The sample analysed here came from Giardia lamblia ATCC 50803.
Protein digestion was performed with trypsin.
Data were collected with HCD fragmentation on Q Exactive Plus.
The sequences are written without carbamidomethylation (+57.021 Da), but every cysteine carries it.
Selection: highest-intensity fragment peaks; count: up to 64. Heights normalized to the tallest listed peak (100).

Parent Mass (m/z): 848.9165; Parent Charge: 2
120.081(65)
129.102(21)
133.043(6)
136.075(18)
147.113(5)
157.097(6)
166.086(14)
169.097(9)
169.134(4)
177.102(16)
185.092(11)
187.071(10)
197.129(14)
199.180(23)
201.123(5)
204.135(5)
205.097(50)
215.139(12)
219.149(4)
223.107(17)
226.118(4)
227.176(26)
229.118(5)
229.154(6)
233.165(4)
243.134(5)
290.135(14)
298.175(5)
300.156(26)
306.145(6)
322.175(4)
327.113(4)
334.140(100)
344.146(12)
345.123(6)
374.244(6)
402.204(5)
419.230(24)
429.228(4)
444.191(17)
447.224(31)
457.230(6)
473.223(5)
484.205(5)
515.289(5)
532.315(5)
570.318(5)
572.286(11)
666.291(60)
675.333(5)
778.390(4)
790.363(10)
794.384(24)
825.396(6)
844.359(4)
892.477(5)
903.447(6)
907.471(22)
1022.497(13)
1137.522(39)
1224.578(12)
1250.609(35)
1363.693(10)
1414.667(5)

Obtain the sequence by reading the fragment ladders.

A precursor at m/z 848.9165 with charge 2+ means a neutral mass of 1695.818 Da.

For the y series, read from the C-terminus and start from water plus a proton (19.018):
y1 166.086: +147.068 = F
y2 223.107: +57.021 = G
y3 322.175: +99.068 = V
y 666.291: +344.116 = unidentified residues
y 794.384: +128.093 = K
y 907.471: +113.087 = L/I
y 1022.497: +115.026 = D
y 1137.522: +115.025 = D
y 1250.609: +113.087 = L/I
y 1363.693: +113.084 = L/I
From the final y ion to the whole peptide (MH+): 333.13 = a gap (could be F + W, or M(+15.99) + W, in either order)

With a proton (1.007) as the starting point, the b ladder from the N-terminus reads:
b2 205.097: +204.090 = a gap (could be F + G, in either order)
b3 334.140: +129.043 = E
b4 447.224: +113.084 = L/I
b6 675.333: +228.109 = a gap (could be D + L/I, or E + V, or M + P, in either order)
b7 790.363: +115.030 = D
b8 903.447: +113.084 = L/I

So far the sequence reads <gap 204.090>ELLDDLK<gap 344.116>VGF, with masses in place of the unread parts. Each L may be isoleucine.

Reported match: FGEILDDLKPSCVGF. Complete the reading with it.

204.090: FG, 204.090 by calculation
344.116: PSC[Carbamidomethyl], 344.115 by calculation
Its calculated mass is 1695.818 Da, and the precursor gives 1695.818.

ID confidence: firm, 99%
Labelled peaks:
120.081	imm(F)
129.102	VG-CO internal
133.043	imm(C(cam))
157.097	VG internal
166.086	y1
177.102	a2
185.092	PS internal
187.071	GE internal
199.180	IL-CO internal
201.123	LD-CO internal
205.097	b2
215.139	EI-CO internal
223.107	y2
227.176	IL internal
229.118	LD internal
243.134	EI internal
300.156	GEI internal
306.145	a3
322.175	y3
327.113	PSC-H2O internal
334.140	b3
344.146	LDD internal
345.123	PSC internal
419.230	a4
444.191	PSCV internal
447.224	b4
457.230	ILDD internal
666.291	y6
675.333	b6
790.363	b7
794.384	y7
903.447	b8
907.471	y8
1022.497	y9
1137.522	y10
1250.609	y11
1363.693	y12